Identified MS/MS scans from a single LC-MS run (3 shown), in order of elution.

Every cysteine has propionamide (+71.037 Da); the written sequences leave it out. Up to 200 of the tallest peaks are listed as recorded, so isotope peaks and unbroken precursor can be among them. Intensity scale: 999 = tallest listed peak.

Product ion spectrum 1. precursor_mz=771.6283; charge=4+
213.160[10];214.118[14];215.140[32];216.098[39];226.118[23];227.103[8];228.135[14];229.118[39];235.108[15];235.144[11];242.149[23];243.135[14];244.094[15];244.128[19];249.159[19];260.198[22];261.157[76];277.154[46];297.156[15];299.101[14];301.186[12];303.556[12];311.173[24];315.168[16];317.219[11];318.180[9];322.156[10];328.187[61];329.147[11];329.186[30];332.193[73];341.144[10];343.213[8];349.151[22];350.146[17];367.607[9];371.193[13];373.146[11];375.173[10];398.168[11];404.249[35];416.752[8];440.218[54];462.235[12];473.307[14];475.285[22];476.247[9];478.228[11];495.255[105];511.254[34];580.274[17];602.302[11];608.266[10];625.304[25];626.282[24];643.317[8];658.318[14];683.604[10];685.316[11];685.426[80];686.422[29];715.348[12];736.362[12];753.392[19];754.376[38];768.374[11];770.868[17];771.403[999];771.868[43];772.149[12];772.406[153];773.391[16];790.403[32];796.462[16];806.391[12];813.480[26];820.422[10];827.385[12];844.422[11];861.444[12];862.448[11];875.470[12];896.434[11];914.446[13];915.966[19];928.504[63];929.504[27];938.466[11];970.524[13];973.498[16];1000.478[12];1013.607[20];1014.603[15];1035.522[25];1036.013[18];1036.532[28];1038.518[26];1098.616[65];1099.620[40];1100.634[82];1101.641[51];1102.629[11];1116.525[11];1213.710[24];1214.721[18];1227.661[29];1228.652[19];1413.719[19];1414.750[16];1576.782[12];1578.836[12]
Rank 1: NTIFTNVAETSDGGVYWEGIDQPLASGIK via the M+1 peak - very strong, 99%
Modifications: none
Intensity explained: 22%
Source protein: Phosphoenolpyruvate carboxykinase, cytosolic [GTP] (PCK1, Q2KIE8)
Protein positions: 354-382
Organism: Bos taurus
Peak identities:
y7	685.426
y11	1098.616
y9	928.504
y11 isotope	1099.620
b2	216.098
y4	404.249
b7	790.403
b3	329.186
y12	1227.661
y7 isotope	686.422
y9 isotope	929.504
y20-17^2+	1038.518
y8	813.480
b3-18	311.173
y5	475.285
y2	260.198
y13	1413.719
b7-17	773.391
y8-17	796.462
int. TNV	315.168
int. TNV-18	297.156
int. GGV	214.118
y14	1576.782
b8	861.444
int. FTNV	462.235
a3	301.186
b8 isotope	862.448
b8-17	844.422
int. DGGV	329.147
y3	317.219
int. DQP	341.144
b4	476.247
y7^2+	343.213

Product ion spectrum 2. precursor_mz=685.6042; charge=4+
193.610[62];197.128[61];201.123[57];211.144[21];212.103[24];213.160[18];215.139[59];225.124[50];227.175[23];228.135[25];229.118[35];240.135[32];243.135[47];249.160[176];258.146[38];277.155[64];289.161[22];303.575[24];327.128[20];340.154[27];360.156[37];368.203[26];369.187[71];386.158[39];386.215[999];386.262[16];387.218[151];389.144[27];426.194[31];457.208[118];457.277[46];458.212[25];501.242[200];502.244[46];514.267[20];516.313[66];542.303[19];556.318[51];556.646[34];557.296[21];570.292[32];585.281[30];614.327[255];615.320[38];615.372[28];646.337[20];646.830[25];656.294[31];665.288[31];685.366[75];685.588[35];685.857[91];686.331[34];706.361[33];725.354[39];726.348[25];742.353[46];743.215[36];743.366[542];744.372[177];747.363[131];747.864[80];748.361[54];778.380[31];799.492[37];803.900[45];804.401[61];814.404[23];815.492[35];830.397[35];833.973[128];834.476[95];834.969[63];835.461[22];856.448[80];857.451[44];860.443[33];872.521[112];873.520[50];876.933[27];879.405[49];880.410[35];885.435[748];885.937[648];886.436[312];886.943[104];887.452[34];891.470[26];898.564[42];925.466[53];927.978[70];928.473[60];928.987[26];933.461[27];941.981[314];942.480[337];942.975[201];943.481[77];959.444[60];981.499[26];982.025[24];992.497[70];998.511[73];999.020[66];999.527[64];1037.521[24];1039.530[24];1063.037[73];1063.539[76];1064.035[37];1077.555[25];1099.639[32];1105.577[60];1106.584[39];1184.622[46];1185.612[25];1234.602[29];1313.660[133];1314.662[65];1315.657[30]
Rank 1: YLSDWILHREPPFDLIELDPNR via the M+1 peak - very strong, 99%
Modifications: none
Intensity explained: 71%
Source protein: Dimethylglycine dehydrogenase (DMGDH, F1MDJ6)
Protein positions: 410-431
Organism: Bos taurus
Peak identities:
y3	386.215
b14^2+	885.435
b14^2+ isotope	885.937
y6	743.366
b15^2+ isotope	942.480
b15^2+	941.981
b14^2+ 2nd isotope	886.436
y5	614.327
b15^2+ 2nd isotope	942.975
y4	501.242
y6 isotope	744.372
a2	249.160
y3 isotope	387.218
b10	1313.660
int. PPFD	457.208
b14^2+ 3rd isotope	886.943
y7	856.448
b15^2+ 3rd isotope	943.481
b17^2+ isotope	1063.539
b17^2+	1063.037
b16^2+	998.511
y3-17	369.187
b16^2+ isotope	999.020
b10 isotope	1314.662
b2	277.155
b16^2+ 2nd isotope	999.527
y3^2+	193.610
int. IE-28	215.139
int. LS	201.123
int. IE-18	225.124
int. IE	243.135
y4 isotope	502.244
b9	1184.622
y7 isotope	857.451
y6-18	725.354
int. PFD	360.156
b17^2+ 2nd isotope	1064.035
int. DL	229.118
int. PPFDL	570.292
b6	778.380
b5	665.288
b10 2nd isotope	1315.657
b14-17^2+	876.933
b15-17^2+	933.461
int. SDW	389.144
b7	891.470
y3-18	368.203
y6-17	726.348
int. PPFD isotope	458.212
int. PN	212.103
int. IL	227.175
y2	289.161
int. DPN	327.128

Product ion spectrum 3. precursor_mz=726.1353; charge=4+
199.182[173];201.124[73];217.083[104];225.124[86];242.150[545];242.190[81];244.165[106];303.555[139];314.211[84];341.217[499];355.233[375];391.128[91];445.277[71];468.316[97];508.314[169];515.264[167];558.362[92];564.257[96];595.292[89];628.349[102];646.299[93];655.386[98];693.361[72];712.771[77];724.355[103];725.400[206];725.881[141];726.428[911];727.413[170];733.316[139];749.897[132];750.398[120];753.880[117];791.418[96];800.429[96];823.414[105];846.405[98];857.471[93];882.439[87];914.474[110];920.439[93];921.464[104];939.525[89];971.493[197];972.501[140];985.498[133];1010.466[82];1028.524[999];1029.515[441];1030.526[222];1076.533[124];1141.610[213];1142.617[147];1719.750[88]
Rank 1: IQLISNMLDKVNEM[Oxidation]IIGGGMAFTFLK via the M+2 peak - very strong, 98%
Modifications: oxidation on M14
Intensity explained: 49%
Source protein: Phosphoglycerate kinase 1 (PGK1, Q3T0P6)
Protein positions: 221-246
Organism: Bos taurus
Peak identities:
b9	1028.524
b2	242.150
int. IIGG	341.217
b3	355.233
y11	1141.610
y9	971.493
y4	508.314
y11 isotope	1142.617
y9 isotope	972.501
y18-17^2+	985.498
b13^2+	749.897
b13^2+ isotope	750.398
y8	914.474
b14^2+	823.414
b11^2+	628.349
y5	655.386
b4	468.316
b7	800.429
y7	857.471
int. NEM[Oxidation]	391.128
b2-17	225.124
int. IS	201.124

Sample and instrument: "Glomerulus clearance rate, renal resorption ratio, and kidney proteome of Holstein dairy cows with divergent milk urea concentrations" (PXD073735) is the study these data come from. Source organism: Bos taurus. enzyme=trypsin. Mass spectrometer: Q Exactive HF.